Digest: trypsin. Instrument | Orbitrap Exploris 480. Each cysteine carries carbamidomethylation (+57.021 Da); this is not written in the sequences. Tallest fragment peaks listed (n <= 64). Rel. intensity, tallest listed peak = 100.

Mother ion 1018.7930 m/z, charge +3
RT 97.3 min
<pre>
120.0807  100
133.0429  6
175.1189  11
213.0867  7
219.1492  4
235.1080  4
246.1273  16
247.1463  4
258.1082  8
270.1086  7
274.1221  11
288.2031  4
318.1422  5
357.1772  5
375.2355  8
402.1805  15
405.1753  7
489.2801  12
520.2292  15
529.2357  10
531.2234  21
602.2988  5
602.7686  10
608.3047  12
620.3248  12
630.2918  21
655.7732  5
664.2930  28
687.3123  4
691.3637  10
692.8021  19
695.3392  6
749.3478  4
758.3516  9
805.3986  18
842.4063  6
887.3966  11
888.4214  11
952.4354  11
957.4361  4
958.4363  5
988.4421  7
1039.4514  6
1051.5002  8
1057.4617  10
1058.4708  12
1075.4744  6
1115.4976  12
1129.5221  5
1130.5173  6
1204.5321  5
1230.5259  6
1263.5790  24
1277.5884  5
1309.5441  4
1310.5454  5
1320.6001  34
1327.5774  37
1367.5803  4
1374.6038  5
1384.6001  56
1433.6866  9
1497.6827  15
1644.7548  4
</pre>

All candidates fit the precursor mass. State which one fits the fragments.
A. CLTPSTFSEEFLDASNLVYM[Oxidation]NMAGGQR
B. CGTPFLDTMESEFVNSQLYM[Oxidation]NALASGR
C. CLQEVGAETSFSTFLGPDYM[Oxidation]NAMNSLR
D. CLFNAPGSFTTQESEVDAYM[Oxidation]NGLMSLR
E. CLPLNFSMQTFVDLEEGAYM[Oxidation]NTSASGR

C, namely CLQEVGAETSFSTFLGPDYM[Oxidation]NAMNSLR. Per candidate, the matched b and y ions number 2 for A, 1 for B, 25 for C, 4 for D and 2 for E.

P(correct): 0.99
Fragment ions: 120.0807 (imm(F)), 133.0429 (a1), 175.1189 (y1), 213.0867 (internal PD), 235.1080 (internal SF), 246.1273 (a2), 258.1082 (internal QE), 270.1086 (internal GPD), 274.1221 (b2), 288.2031 (y2), 357.1772 (internal QEV), 375.2355 (y3), 402.1805 (b3), 489.2801 (y4), 531.2234 (b4), 602.2988 (a5), 620.3248 (y5), 630.2918 (b5), 655.7732 (y11-NH3++), 664.2930 (y11++), 687.3123 (b6), 692.8021 (y12++), 749.3478 (y13++), 758.3516 (b7), 805.3986 (y7), 887.3966 (b8), 952.4354 (y8), 988.4421 (b9), 1051.5002 (y9-CH4SO), 1057.4617 (b10-H2O), 1058.4708 (b10-H2O M+1), 1075.4744 (b10), 1115.4976 (y9), 1204.5321 (b11-H2O), 1230.5259 (y10), 1263.5790 (y11-CH4SO), 1310.5454 (y11-NH3), 1320.6001 (y12-CH4SO), 1327.5774 (y11), 1367.5803 (y12-NH3), 1384.6001 (y12), 1433.6866 (y13-CH4SO), 1497.6827 (y13), 1644.7548 (y14)
Probably mixed in: VFASSDEDEEEAAFSCFATDFSPNSYK (3+, m/z 1017.42): 247.1463 (b2), 608.3047 (y5), 695.3392 (y6), 842.4063 (y7), 957.4361 (y8), 1129.5221 (y10)